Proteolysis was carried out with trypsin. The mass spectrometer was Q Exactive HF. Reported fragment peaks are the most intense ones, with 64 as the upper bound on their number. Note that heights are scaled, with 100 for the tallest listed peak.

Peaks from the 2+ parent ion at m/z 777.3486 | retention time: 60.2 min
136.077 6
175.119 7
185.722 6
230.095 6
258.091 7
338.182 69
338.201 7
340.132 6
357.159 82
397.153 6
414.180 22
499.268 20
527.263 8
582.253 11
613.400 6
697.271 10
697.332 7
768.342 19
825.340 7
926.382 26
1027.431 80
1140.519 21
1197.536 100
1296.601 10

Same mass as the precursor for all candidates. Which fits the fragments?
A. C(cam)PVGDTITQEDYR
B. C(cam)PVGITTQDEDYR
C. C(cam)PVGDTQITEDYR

The answer is B. Looking at matched b and y ions, we get 10 for A, 15 for B and 10 for C.

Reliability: firm
Interpreted peaks:
imm(Y): 136.08
y_1: 175.12
a_2: 230.10
b_2: 258.09
y_2: 338.18
b_3: 357.16
b_4: 414.18
a_5: 499.27
b_5: 527.26
y_4: 582.25
y_5: 697.27
y_12^2+: 697.33
prec-18^2+: 768.34
y_6: 825.34
y_7: 926.38
y_8: 1027.43
y_9: 1140.52
y_10: 1197.54
y_11: 1296.60